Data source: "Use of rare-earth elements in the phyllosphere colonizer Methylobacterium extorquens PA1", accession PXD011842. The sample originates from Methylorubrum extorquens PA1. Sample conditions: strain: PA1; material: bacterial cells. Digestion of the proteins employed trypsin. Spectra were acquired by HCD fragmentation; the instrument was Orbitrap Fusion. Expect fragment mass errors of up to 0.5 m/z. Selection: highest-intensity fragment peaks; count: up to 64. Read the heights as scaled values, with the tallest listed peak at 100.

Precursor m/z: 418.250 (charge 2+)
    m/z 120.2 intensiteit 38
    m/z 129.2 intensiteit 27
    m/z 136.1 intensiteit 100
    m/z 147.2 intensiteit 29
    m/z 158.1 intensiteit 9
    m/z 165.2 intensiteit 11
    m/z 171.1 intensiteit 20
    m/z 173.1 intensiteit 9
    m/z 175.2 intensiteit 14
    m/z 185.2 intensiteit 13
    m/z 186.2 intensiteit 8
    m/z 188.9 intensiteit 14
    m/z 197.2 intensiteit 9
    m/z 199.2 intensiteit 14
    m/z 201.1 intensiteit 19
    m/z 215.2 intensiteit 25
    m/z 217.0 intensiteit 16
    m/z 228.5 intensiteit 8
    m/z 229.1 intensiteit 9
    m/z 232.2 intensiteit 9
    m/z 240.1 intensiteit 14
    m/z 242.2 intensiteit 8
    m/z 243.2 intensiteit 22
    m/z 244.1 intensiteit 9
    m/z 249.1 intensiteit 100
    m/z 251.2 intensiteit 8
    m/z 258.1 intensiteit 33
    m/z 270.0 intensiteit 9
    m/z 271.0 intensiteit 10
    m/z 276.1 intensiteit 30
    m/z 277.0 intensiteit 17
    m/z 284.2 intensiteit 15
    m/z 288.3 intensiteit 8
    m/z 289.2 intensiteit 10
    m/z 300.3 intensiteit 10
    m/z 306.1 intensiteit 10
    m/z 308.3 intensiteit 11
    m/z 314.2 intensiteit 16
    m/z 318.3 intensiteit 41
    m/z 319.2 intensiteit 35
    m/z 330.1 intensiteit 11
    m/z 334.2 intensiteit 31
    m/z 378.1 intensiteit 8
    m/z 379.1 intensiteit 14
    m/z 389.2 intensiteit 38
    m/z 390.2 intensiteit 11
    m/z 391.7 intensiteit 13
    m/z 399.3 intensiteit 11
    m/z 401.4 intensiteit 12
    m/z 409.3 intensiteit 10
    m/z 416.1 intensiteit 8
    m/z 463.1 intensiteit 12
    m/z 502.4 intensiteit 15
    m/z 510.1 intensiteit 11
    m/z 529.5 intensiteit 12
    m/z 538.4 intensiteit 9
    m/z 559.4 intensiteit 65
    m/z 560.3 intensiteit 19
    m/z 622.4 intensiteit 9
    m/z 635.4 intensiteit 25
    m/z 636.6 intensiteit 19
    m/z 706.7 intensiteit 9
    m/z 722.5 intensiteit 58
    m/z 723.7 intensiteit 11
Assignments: {"147.2": "y1 +K", "276.1": "y2 +E", "389.2": "y3 +L", "502.4": "y4 +I", "559.4": "y5 +G", "722.5": "y6 +Y", "334.2": "b3 +IYG", "129.2": "y1-H2O", "249.1": "a2", "306.1": "a3", "409.3": "parent-H2O 2+", "136.1": "immonium Y", "390.2": "y3 M+1", "723.7": "y6 M+1"}
Peptide call: IYGILEK, almost certain, 99%
Modifications: none | Chemical formula: C40H66N8O11 | Explained intensity: 43% | Bonds covered: 6 of 6